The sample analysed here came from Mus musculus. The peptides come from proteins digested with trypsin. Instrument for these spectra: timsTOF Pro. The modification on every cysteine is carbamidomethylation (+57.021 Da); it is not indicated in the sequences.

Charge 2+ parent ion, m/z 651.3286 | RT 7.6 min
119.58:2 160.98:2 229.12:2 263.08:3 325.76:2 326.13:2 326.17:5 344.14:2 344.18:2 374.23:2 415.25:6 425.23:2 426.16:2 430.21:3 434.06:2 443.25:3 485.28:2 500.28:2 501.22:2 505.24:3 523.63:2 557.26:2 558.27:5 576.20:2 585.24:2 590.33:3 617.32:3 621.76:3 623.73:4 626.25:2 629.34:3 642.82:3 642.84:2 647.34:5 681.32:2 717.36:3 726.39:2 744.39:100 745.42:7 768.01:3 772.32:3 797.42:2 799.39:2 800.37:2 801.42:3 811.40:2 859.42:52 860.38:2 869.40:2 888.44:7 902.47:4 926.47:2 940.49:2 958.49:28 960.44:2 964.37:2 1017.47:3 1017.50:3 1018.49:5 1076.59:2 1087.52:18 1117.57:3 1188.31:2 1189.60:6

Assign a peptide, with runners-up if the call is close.
ITEVDPGSLSAGR (very strong)

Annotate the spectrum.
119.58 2 none
160.98 2 none
229.12 2 int(EV)
263.08 3 none
325.76 2 none
326.13 2 int(EVD-H2O)
326.17 5 b3-H2O
344.14 2 int(EVD)
344.18 2 b3
374.23 2 none
415.25 6 a4
425.23 2 b4-H2O
426.16 2 none
430.21 3 y9²⁺
434.06 2 none
443.25 3 b4
485.28 2 y5-H2O
500.28 2 none
501.22 2 none
505.24 3 none
523.63 2 none
557.26 2 none
558.27 5 b5
576.20 2 none
585.24 2 none
590.33 3 y6
617.32 3 none
621.76 3 none
623.73 4 none
626.25 2 none
629.34 3 y7-H2O
642.82 3 precursor-NH3²⁺
642.84 2 none
647.34 5 y7
681.32 2 none
717.36 3 none
726.39 2 y8-H2O
744.39 100 y8
745.42 7 none
768.01 3 none
772.32 3 none
797.42 2 none
799.39 2 b8
800.37 2 none
801.42 3 none
811.40 2 none
859.42 52 y9
860.38 2 none
869.40 2 none
888.44 7 none
902.47 4 none
926.47 2 none
940.49 2 y10-H2O
958.49 28 y10
960.44 2 none
964.37 2 none
1017.47 3 none
1017.50 3 none
1018.49 5 none
1076.59 2 none
1087.52 18 y11
1117.57 3 none
1188.31 2 none
1189.60 6 none

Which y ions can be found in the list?
y6, y7, y8, y9, y10 and y11.

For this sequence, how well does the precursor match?
The computed m/z is 651.3384; the error is therefore -15.1 ppm.

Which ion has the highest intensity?
The peak at m/z 744.39 comes from y8, that is, the last 8 residues (PGSLSAGR), charge 1+.